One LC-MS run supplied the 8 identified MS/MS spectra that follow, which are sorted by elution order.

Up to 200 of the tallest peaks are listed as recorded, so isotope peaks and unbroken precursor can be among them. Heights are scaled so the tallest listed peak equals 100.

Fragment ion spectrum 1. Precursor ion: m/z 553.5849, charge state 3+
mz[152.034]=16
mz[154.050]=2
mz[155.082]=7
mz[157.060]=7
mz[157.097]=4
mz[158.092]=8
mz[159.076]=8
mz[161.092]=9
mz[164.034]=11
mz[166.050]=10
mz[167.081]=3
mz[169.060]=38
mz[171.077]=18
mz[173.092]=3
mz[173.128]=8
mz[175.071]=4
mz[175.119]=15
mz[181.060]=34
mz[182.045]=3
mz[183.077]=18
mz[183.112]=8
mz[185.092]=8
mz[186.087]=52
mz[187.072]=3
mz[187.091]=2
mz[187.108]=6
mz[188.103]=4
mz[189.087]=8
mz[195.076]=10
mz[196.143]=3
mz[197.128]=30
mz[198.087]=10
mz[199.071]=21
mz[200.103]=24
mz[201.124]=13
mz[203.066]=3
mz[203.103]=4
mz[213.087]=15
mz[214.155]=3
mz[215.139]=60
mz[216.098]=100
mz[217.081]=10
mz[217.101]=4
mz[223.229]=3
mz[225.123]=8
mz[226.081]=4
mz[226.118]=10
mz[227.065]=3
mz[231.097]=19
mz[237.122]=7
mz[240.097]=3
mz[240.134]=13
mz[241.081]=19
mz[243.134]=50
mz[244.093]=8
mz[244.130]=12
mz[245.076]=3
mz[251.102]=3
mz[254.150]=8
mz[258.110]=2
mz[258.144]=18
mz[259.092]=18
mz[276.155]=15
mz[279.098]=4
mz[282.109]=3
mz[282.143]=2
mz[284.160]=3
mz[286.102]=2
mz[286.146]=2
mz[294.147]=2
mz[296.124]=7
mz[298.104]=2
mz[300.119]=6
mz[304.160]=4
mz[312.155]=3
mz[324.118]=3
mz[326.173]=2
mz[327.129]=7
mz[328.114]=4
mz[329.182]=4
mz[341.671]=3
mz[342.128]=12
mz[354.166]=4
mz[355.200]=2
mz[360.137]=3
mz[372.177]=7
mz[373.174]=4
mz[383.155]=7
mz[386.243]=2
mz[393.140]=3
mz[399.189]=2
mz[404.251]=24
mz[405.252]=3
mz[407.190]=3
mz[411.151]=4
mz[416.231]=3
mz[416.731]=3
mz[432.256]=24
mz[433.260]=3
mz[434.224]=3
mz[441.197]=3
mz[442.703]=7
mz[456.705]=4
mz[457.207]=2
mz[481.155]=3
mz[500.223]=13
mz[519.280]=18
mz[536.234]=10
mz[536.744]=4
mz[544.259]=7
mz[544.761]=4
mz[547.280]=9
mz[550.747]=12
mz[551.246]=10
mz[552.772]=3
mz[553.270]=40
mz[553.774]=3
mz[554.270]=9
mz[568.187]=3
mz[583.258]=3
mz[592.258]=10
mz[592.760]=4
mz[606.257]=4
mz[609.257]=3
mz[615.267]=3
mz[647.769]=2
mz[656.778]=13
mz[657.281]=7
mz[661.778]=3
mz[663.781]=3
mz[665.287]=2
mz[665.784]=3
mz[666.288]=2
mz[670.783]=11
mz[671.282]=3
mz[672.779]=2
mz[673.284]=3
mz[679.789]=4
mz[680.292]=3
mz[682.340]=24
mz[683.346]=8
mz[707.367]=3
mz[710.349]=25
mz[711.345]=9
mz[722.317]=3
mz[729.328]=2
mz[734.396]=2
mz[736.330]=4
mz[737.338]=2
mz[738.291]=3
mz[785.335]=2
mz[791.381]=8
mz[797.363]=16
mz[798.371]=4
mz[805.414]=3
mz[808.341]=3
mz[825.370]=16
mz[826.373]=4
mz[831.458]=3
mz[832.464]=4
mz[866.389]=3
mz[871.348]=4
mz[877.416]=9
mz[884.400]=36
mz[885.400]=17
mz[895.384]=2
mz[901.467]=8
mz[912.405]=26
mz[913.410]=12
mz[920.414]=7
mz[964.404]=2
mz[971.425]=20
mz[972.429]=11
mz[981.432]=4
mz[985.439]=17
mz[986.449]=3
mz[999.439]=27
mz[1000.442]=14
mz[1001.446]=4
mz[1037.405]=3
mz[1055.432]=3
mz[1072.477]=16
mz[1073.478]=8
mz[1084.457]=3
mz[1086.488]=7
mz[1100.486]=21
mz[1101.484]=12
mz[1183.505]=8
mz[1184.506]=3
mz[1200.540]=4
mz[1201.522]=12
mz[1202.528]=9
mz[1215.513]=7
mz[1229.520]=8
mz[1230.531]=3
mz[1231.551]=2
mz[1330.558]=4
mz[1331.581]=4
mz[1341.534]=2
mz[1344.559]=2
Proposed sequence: GQIEETSSDYDREK selected as M+2 (secure)
PTMs: none
Matched intensity: 26%
Annotated peaks:
276.155  y2
432.256  y3
547.280  y4
710.349  y5
825.370  y6
912.405  y7
456.705  y7(2+)
999.439  y8
500.223  y8(2+)
1100.486  y9
550.747  y9(2+)
1229.520  y10
615.267  y10(2+)
679.789  y11(2+)
736.330  y12(2+)
186.087  b2
258.144  y2-H2O
808.341  y6-NH3
895.384  y7-NH3
981.432  y8-H2O
606.257  y10-H2O(2+)
1341.534  y11-NH3
670.783  y11-H2O(2+)
169.060  b2-NH3
282.143  b3-NH3
158.092  a2
342.128  internal EET-H2O
354.166  internal IEE-H2O
360.137  internal EET
372.177  internal IEE
481.155  internal SDYD
187.091  b2 M+1
433.260  y3 M+1
457.207  y7(2+) M+1
551.246  y9(2+) M+1
671.282  y11-H2O(2+) M+1
680.292  y11(2+) M+1
826.373  y6 M+1
913.410  y7 M+1
1000.442  y8 M+1
1001.446  y8 M+2
1101.484  y9 M+1
1230.531  y10 M+1

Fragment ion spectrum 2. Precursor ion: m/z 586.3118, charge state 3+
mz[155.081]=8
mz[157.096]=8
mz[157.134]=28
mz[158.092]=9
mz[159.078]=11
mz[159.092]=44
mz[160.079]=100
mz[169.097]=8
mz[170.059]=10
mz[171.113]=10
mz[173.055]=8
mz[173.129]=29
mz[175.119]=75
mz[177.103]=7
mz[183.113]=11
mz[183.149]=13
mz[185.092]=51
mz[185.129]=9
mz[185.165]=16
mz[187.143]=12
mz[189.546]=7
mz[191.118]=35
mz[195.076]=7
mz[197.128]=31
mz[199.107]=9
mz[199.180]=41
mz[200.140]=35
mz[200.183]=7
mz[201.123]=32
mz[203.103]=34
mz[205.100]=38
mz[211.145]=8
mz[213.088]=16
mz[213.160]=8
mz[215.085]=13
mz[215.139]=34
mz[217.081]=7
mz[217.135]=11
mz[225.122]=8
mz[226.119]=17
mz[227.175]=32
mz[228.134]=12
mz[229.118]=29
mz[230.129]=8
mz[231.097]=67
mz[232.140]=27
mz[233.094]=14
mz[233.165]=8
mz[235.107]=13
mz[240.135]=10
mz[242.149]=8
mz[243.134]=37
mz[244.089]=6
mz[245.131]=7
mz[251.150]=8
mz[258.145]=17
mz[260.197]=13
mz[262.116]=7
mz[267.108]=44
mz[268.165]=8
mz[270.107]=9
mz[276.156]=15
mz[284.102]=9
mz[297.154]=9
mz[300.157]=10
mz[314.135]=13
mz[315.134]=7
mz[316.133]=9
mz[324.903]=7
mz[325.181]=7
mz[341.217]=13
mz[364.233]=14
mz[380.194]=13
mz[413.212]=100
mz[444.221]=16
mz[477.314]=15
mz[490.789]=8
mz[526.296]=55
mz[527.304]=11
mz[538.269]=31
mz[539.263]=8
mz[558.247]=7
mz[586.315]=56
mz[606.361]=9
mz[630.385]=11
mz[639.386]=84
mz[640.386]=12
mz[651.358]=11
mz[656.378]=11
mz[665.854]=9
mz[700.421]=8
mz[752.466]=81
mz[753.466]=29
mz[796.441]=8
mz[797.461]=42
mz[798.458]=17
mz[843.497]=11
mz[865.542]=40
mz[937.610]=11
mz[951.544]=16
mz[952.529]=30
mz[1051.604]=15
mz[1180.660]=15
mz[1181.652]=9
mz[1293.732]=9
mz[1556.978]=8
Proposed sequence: MTTELEDAIILLHEK selected as M+1 (secure)
PTMs: none
Matched intensity: 28%
Annotated peaks:
276.156  y2
413.212  y3
526.296  y4
639.386  y5
752.466  y6
865.542  y7
1051.604  y9
1180.660  y10
1293.732  y11
233.094  b2
258.145  y2-H2O
215.085  b2-H2O
316.133  b3-H2O
558.247  b5-H2O
205.100  a2
300.157  internal DAI
364.233  internal LLH
380.194  internal LHE
477.314  internal ILLH
527.304  y4 M+1
640.386  y5 M+1
753.466  y6 M+1

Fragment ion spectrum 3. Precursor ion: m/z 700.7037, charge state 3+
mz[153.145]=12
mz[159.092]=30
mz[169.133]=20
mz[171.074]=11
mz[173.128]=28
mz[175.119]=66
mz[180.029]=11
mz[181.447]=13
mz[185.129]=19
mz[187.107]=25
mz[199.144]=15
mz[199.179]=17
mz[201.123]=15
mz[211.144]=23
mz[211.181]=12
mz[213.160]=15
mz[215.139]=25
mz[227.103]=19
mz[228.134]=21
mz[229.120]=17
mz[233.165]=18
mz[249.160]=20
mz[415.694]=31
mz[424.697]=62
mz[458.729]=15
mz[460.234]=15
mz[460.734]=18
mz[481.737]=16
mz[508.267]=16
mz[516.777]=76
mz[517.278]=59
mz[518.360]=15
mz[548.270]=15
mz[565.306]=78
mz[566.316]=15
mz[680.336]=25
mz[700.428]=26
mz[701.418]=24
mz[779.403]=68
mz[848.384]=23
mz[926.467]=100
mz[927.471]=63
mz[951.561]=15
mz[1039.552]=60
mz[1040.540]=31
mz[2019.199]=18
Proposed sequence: FRDEGKDVLLFVDNIYR selected as M+1 (probable)
PTMs: none
Matched intensity: 46%
Annotated peaks:
175.119  y1
565.306  y4
680.336  y5
779.403  y6
926.467  y7
1039.552  y8
848.384  b7
424.697  b7(2+)
415.694  b7-H2O(2+)
213.160  internal VL
228.134  internal NI
927.471  y7 M+1

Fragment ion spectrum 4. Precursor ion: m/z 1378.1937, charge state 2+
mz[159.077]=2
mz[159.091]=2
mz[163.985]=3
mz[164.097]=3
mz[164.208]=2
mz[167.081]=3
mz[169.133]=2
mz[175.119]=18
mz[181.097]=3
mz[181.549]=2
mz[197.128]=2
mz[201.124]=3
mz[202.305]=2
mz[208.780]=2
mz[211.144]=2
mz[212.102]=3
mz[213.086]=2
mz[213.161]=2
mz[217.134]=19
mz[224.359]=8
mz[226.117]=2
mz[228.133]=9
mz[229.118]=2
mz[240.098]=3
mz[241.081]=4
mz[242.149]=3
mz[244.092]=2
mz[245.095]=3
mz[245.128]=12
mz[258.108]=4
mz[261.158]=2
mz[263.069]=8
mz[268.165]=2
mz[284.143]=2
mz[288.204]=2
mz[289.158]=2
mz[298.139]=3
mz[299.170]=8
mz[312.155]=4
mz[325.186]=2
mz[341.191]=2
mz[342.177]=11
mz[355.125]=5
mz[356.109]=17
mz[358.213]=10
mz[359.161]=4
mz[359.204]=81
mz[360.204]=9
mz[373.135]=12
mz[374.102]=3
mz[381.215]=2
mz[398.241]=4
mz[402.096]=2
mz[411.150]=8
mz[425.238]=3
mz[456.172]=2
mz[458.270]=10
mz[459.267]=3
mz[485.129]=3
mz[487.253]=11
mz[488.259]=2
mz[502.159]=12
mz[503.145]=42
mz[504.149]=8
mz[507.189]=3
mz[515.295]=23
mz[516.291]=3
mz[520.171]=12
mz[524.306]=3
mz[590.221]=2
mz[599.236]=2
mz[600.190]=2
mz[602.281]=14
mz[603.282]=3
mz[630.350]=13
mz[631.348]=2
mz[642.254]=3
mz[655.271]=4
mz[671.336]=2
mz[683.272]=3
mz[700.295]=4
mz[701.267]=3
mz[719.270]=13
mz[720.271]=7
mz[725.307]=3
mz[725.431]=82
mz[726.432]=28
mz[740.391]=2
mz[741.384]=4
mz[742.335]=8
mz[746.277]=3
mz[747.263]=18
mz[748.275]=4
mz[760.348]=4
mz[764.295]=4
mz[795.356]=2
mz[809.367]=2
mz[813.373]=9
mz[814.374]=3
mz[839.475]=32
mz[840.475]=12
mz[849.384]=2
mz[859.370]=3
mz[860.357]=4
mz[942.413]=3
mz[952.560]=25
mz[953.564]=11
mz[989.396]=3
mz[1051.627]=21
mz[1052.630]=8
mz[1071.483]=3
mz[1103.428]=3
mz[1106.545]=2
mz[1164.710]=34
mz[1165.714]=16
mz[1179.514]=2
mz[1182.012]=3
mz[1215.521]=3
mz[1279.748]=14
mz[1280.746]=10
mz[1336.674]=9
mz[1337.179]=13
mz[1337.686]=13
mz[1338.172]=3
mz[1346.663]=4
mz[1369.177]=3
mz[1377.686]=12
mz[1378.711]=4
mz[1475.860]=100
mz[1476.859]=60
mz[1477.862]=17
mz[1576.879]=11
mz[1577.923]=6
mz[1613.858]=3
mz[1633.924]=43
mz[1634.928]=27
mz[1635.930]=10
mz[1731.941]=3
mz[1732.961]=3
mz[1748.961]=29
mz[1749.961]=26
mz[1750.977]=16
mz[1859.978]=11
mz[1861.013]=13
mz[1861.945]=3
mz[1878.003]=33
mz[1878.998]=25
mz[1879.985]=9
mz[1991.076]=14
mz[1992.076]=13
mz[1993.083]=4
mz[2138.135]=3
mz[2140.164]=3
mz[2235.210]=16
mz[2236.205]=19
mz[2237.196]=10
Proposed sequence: QEDM[+15.9949]PFLEDGTPVDIVLNPLGVPSR selected as M+1 (secure)
PTMs: oxidation on M4
Matched intensity: 81%
Annotated peaks:
175.119  y1
359.204  y3
458.270  y4
515.295  y5
725.431  y7
839.475  y8
952.560  y9
1051.627  y10
1164.710  y11
1279.748  y12
1475.860  y14
1633.924  y16
1748.961  y17
1878.003  y18
1991.076  y19
2138.135  y20
2235.210  y21
258.108  b2
373.135  b3
520.171  b4
764.295  b6
245.128  y2-NH3
341.191  y3-H2O
342.177  y3-NH3
1731.941  y17-NH3
1859.978  y18-H2O
240.098  b2-H2O
241.081  b2-NH3
355.125  b3-H2O
356.109  b3-NH3
456.172  b4-CH4SO
502.159  b4-H2O
503.145  b4-NH3
600.190  b5-NH3
700.295  b6-CH4SO
746.277  b6-H2O
747.263  b6-NH3
813.373  b7-CH4SO
859.370  b7-H2O
860.357  b7-NH3
989.396  b8-NH3
1103.428  b9-H2O
1215.521  b11-CH4SO
1369.177  parent-NH3(2+)
1377.686  parent(2+)
159.077  internal GT
169.133  internal PV-CO
197.128  internal PV
201.124  internal DI-CO
211.144  internal PL
212.102  internal NP
213.161  internal IV
228.133  internal LN
229.118  internal DI
245.095  internal M[+15.9949]P
261.158  internal FL
263.069  internal DM[+15.9949]
268.165  internal PLG
312.155  internal PVD
325.186  internal LNP
358.213  internal PFL
425.238  internal PVDI
487.253  internal PFLE
507.189  internal DM[+15.9949]PF
524.306  internal PVDIV
602.281  internal PFLED
360.204  y3 M+1
488.259  internal PFLE M+1
504.149  b4-NH3 M+1
603.282  internal PFLED M+1
726.432  y7 M+1
814.374  b7-CH4SO M+1
840.475  y8 M+1
953.564  y9 M+1
1052.630  y10 M+1
1165.714  y11 M+1
1280.746  y12 M+1
1476.859  y14 M+1
1477.862  y14 M+2
1634.928  y16 M+1
1635.930  y16 M+2
1749.961  y17 M+1
1750.977  y17 M+2
1878.998  y18 M+1
1879.985  y18 M+2
1992.076  y19 M+1
1993.083  y19 M+2
2236.205  y21 M+1
2237.196  y21 M+2

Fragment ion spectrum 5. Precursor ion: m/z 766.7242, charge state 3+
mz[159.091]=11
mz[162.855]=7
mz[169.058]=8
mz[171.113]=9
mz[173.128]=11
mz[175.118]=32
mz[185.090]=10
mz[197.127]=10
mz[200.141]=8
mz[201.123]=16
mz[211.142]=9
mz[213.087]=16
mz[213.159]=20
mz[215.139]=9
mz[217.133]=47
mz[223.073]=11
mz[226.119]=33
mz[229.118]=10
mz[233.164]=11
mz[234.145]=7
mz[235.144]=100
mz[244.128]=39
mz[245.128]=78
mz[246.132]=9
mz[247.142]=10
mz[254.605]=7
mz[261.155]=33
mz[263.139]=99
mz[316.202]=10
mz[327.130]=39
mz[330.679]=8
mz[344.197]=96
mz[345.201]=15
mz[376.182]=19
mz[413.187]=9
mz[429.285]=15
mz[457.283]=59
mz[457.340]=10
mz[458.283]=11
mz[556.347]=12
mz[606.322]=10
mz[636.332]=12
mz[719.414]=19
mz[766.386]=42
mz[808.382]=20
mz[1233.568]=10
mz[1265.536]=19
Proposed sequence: VYIPFVLVTPDNMGDFLDKN selected as M+1 (probable)
PTMs: none
Matched intensity: 74%
Annotated peaks:
261.155  y2
376.182  y3
636.332  y5
808.382  y7
1265.536  y11
263.139  b2
719.414  b6
244.128  y2-NH3
245.128  b2-H2O
235.144  a2
766.386  parent(3+)
173.128  internal VT-CO
185.090  internal PD-CO
201.123  internal VT
211.142  internal IP
213.087  internal PD
213.159  internal VL
229.118  internal LD
247.142  internal FV
327.130  internal PDN
344.197  internal PFV
457.283  internal IPFV
556.347  internal PFVLV
246.132  b2-H2O M+1
345.201  internal PFV M+1
458.283  internal IPFV M+1

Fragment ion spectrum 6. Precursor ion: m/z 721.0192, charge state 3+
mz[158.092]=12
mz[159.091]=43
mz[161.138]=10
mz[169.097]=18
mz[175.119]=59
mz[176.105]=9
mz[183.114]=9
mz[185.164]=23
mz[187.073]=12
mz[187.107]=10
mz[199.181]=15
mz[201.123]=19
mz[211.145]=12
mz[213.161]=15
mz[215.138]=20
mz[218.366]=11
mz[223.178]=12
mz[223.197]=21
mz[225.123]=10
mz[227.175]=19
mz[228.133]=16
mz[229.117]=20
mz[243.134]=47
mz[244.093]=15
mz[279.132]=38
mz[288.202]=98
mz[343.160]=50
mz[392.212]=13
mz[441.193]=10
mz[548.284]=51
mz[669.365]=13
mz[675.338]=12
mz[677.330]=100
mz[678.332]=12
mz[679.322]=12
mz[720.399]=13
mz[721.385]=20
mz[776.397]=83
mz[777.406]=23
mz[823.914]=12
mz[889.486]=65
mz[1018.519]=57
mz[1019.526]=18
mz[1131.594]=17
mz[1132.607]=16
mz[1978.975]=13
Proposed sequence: VDQVDDDELLELVEMEIR selected as M+1 (secure)
PTMs: none
Matched intensity: 74%
Annotated peaks:
175.119  y1
288.202  y2
548.284  y4
677.330  y5
776.397  y6
889.486  y7
1018.519  y8
1131.594  y9
343.160  b3
158.092  y1-NH3
187.107  a2
185.164  internal LV-CO
199.181  internal LL-CO
201.123  internal VE-CO
213.161  internal LV
215.138  internal EL-CO
225.123  internal EL-H2O
227.175  internal LL
228.133  internal QV
229.117  internal VE
243.134  internal EL
244.093  internal DQ
678.332  y5 M+1
777.406  y6 M+1
1019.526  y8 M+1
1132.607  y9 M+1

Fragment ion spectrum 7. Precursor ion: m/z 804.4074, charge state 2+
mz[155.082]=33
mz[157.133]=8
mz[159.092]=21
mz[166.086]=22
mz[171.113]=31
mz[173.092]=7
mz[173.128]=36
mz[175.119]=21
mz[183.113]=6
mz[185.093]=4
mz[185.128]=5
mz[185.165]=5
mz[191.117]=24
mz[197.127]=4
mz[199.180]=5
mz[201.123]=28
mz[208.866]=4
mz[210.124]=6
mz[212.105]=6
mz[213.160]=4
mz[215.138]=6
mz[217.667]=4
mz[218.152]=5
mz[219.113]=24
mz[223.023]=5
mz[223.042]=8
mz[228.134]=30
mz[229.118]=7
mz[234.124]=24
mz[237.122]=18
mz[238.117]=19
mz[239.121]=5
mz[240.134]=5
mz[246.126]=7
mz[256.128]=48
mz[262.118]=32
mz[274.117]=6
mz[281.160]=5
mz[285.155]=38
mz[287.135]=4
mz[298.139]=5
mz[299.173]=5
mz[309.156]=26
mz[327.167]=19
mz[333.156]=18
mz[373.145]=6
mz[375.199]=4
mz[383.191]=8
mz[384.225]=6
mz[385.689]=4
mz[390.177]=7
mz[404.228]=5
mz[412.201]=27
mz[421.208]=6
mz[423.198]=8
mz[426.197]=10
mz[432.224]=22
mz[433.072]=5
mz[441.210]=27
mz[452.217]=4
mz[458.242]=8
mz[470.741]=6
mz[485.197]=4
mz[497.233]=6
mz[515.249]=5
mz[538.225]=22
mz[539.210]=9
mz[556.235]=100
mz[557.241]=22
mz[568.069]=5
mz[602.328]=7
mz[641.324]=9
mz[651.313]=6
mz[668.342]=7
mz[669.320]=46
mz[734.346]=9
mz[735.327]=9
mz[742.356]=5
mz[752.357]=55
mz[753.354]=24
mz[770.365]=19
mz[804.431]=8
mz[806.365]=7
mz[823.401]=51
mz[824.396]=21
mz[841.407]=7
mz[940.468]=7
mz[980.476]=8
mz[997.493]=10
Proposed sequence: [+26.0157]-AGTANDLTAVGLNFAF (probable)
PTMs: an acetaldehyde adduct on the N-terminus
Mass error: +0.7 ppm
Matched intensity: 70%
Annotated peaks:
166.086  y1
237.122  y2
668.342  y6
155.082  b2
256.128  b3
327.167  b4
441.210  b5
556.235  b6
669.320  b7
770.365  b8
841.407  b9
940.468  b10
997.493  b11
219.113  y2-H2O
238.117  b3-H2O
309.156  b4-H2O
423.198  b5-H2O
538.225  b6-H2O
539.210  b6-NH3
651.313  b7-H2O
752.357  b8-H2O
823.401  b9-H2O
980.476  b11-NH3
228.134  a3
299.173  a4
641.324  a7
171.113  internal AV
173.092  internal TA
197.127  internal LT-H2O
201.123  internal DL-CO
215.138  internal LT
229.118  internal DL
234.124  internal NF-CO
262.118  internal NF
285.155  internal GLN
287.135  internal TAN
333.156  internal NFA
375.199  internal LNF
384.225  internal VGLN
432.224  internal GLNF
239.121  b3-H2O M+1
557.241  b6 M+1
753.354  b8-H2O M+1

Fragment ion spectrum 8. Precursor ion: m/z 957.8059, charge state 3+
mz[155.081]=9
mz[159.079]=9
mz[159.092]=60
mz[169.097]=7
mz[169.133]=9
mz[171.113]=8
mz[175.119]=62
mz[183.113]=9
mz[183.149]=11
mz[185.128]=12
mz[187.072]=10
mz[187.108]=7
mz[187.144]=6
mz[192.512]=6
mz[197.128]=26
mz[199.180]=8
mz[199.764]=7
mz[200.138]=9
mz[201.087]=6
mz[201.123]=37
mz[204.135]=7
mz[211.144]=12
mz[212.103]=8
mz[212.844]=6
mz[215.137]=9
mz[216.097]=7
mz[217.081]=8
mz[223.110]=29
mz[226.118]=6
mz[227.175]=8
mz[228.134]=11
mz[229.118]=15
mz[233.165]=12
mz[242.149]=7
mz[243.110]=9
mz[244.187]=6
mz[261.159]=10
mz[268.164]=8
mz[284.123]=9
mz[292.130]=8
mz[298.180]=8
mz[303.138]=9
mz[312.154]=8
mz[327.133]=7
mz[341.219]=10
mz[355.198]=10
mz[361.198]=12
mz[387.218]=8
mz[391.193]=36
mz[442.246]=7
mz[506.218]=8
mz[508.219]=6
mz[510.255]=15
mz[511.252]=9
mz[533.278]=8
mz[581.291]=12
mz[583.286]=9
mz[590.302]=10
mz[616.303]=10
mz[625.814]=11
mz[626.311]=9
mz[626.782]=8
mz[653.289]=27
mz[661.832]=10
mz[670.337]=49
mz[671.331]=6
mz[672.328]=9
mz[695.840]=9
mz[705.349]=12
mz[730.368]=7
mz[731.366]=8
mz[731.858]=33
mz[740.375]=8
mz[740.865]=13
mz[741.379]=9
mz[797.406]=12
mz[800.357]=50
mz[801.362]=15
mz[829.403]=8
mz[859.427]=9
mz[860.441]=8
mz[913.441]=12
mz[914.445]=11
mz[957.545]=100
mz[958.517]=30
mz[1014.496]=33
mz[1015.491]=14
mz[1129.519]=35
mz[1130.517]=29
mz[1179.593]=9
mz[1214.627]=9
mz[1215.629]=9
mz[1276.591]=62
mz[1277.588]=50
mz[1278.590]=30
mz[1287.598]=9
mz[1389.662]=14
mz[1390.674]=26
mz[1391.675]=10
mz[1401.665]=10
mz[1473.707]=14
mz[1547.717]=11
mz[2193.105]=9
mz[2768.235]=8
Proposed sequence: VMRPGEPPTVDAASALFDTLFFDSER selected as M+3 (secure)
PTMs: none
Matched intensity: 55%
Annotated peaks:
175.119  y1
391.193  y3
506.218  y4
653.289  y5
800.357  y6
913.441  y7
1014.496  y8
1129.519  y9
1276.591  y10
1389.662  y11
1547.717  y13
387.218  b3
670.337  b6
1179.593  b11
590.302  b11(2+)
625.814  b12(2+)
740.375  b15(2+)
581.291  b11-H2O(2+)
1390.674  b14-H2O
695.840  b14-H2O(2+)
731.366  b15-H2O(2+)
731.858  b15-NH3(2+)
155.081  internal PG
183.113  internal TV-H2O
185.128  internal AL
187.072  internal GE
187.144  internal TL-CO
197.128  internal TL-H2O
201.123  internal TV
215.137  internal TL
217.081  internal DT
233.165  internal LF-CO
261.159  internal LF
284.123  internal PGE
510.255  internal PPTVD
626.311  b12(2+) M+1
801.362  y6 M+1
914.445  y7 M+1
1015.491  y8 M+1
1130.517  y9 M+1
1277.588  y10 M+1
1278.590  y10 M+2
1391.675  b14-H2O M+1

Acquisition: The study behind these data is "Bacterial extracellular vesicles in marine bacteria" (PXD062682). Enzyme used for proteolysis: trypsin. Spectra were recorded on Q Exactive HF using HCD fragmentation.